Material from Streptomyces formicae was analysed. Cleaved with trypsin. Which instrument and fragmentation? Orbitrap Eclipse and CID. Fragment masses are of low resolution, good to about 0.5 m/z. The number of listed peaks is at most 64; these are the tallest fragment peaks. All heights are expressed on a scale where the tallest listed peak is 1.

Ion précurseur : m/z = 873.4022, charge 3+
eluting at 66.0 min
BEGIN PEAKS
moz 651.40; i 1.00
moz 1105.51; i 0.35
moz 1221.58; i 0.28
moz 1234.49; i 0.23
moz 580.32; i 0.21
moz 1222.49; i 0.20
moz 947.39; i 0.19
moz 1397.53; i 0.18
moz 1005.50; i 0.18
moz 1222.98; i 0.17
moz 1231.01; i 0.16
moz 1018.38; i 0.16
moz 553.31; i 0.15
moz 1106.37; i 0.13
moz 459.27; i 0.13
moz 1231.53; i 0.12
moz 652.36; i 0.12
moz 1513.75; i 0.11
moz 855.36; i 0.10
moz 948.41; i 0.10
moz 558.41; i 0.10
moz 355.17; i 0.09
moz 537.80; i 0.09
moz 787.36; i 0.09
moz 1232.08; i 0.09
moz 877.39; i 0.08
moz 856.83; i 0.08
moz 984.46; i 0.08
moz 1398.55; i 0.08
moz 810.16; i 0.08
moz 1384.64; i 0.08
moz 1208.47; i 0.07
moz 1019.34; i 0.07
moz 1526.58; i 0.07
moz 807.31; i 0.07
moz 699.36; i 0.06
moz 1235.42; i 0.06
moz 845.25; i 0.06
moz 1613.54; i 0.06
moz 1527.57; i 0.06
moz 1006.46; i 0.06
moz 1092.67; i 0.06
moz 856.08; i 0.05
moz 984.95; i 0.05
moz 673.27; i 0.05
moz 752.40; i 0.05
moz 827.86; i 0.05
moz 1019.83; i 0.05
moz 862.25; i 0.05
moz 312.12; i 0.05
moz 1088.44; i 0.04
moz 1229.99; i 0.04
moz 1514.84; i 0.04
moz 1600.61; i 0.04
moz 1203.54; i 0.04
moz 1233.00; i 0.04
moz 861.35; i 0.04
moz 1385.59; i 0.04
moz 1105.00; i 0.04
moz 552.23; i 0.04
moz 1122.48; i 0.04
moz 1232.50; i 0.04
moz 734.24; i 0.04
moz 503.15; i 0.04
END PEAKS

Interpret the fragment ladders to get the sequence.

Precursor at m/z 873.4022 and 3+, hence neutral mass 2617.185 Da.

From a start of water plus a proton (19.018), the y ions read from the C-terminal end:
y2 312.12: +293.10 = a gap that fits H + R (order open)
y3 459.27: +147.15 = F
y4 558.41: +99.14 = V
y5 673.27: +114.86 = D
y6 787.36: +114.09 = N
y7 947.39: +160.03 = C(+57.02)
y8 1018.38: +70.99 = A
y9 1105.51: +87.13 = S
y10 1234.49: +128.98 = E
y11 1397.53: +163.04 = Y
y12 1526.58: +129.05 = E
y13 1613.54: +86.96 = S
Step from the last y ion to MH+: 1004.65 = a gap of unknown composition

b ions: N-terminus first, starting mass one proton (1.007):
b(n) 580.32: +579.31 = a gap that fits C(+57.02) + D, or F + Q, or M(+15.99) + Q, after taking off the terminal +304.21 (order open)
b(n) 651.40: +71.08 = A
b(n) 877.39: +225.99 = a gap that fits E + P, or L/I + L/I (order open)
b(n) 1005.50: +128.11 = Q
b(n) 1092.67: +87.17 = S
b(n) 1221.58: +128.91 = E
b(n) 1384.64: +163.06 = Y
b(n) 1513.75: +129.11 = E
b(n) 1600.61: +86.86 = S

Combined: [gap 579.31]A[gap 225.99]QSEYESAC(cam)NDVF[gap 293.10]. These steps give only the mass of each gap.

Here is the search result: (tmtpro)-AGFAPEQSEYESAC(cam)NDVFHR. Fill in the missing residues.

(tmtpro)-AGF weighs 579.334, for the gap of 579.31.
PE weighs 226.095, for the gap of 225.99.
HR weighs 293.160, for the gap of 293.10.
Whole peptide: calculated 2617.183 Da, measured 2617.185.

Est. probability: 99%
Assigned peaks: 312.12: y(2); 459.27: y(3); 558.41: y(4); 673.27: y(5); 787.36: y(6); 947.39: y(7); 1018.38: y(8); 1105.51: y(9); 553.31: y(9)(2+); 1234.49: y(10); 1397.53: y(11); 699.36: y(11)(2+); 1526.58: y(12); 1613.54: y(13); 807.31: y(13)(2+); 984.46: y(16)(2+); 1019.83: y(17)(2+); 1122.48: y(19)(2+); 580.32: b(3); 651.40: b(4); 877.39: b(6); 1005.50: b(7); 1092.67: b(8); 1221.58: b(9); 1384.64: b(10); 1513.75: b(11); 1600.61: b(12); 1222.98: b(19)(2+); 1088.44: y(9)-NH3; 1203.54: b(9)-H2O; 552.23: a(3); 652.36: b(4)+i; 948.41: y(7)+i; 1006.46: b(7)+i; 1019.34: y(8)+i; 1106.37: y(9)+i; 1235.42: y(10)+i; 1385.59: b(10)+i; 1398.55: y(11)+i; 1514.84: b(11)+i; 1527.57: y(12)+i